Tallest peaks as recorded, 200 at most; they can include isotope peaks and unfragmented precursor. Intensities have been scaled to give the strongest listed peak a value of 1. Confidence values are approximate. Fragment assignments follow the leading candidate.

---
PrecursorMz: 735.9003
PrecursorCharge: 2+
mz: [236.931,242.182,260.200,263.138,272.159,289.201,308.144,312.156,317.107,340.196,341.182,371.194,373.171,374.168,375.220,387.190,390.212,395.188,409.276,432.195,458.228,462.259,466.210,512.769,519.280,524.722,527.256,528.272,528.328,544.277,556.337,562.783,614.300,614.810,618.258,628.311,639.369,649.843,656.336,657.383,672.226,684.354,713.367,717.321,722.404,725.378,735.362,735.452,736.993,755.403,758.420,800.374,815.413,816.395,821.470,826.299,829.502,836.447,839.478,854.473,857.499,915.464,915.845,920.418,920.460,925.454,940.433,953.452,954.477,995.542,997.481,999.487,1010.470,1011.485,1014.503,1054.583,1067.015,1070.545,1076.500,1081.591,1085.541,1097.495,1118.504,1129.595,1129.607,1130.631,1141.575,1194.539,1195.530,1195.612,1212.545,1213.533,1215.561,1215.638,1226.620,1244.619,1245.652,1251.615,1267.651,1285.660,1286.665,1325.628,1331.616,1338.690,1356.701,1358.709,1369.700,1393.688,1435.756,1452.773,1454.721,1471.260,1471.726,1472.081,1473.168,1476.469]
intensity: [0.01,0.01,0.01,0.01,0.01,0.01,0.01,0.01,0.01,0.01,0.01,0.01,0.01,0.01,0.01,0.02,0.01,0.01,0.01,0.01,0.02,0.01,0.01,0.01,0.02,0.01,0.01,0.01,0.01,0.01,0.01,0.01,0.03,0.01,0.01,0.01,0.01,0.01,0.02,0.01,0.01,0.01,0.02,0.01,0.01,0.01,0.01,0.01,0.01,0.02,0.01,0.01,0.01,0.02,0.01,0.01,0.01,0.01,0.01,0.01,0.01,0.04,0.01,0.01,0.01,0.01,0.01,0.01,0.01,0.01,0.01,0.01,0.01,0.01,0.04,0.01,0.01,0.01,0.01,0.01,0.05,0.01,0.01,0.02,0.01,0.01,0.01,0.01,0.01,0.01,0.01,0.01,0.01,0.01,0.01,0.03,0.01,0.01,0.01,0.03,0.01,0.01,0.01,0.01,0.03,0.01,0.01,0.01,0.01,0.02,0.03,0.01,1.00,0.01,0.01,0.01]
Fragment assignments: 390.212 y3 +NTR, 614.300 y5 +SH, 713.367 y6 +V, 915.464 y8 +TT, 1129.595 y9 +K[hydroxyisobutyryl], 1244.619 y10 +D, 556.337 b4, 657.383 b5 +T, 758.420 b6 +T, 857.499 b7 +V, 1081.591 b9 +SH, 1226.620 y10-H2O, 639.369 b5-H2O, 839.478 b7-H2O, 829.502 a7
Interpretation: LLDK[hydroxyisobutyryl]TTVSHNTR [low]

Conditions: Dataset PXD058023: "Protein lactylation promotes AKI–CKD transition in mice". The origin of the sample is Mus musculus. Digestion was done with trypsin. Source instrument: timsTOF Pro. Fragment peaks have been charge-reduced to 1+ wherever their charge could be determined.